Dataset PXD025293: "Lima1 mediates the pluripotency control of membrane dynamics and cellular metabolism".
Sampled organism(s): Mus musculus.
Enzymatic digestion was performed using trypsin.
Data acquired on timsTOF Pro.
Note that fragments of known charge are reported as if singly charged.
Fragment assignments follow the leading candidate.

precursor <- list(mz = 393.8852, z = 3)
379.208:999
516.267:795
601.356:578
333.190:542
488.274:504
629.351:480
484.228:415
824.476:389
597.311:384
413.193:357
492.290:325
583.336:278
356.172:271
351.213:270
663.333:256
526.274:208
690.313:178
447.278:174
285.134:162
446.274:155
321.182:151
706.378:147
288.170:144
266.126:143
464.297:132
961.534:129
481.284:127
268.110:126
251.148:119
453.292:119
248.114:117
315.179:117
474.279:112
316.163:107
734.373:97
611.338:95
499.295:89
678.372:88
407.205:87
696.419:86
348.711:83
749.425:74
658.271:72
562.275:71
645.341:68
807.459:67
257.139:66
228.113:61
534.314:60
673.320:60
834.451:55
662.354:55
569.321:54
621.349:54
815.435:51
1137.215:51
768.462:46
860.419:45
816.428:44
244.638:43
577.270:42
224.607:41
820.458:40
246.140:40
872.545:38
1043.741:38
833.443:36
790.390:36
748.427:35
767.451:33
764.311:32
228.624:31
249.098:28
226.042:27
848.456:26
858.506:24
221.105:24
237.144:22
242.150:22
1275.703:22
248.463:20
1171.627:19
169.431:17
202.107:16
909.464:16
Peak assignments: y2 +WK 333.190, y3 +L 446.274, y4 +H 583.336, y5 +L 696.419, y5^2 348.711, y6 +A 767.451, y7 +G 824.476, y8 +H 961.534, y8^3 321.182, b3 +AFH 356.172, b4 +G 413.193, b5 +A 484.228, b6 +L 597.311, b7 +H 734.373, y2-H2O 315.179, y2-NH3 316.163, y7-NH3 807.459, a6 569.321, a7 706.378, GAL internal 242.150, HGA internal 266.126, HGAL internal 379.208
Candidates, best first:
1. AFHGALHLWK - very strong, 99%
Calculated monoisotopic mass: 1178.6349 Da | Error: -1.0 ppm | Protein match: Elongator complex protein 2 (Elp2, Q91WG4) | Neutral mass: 1178.634 Da | Termini: one end was not made by the enzyme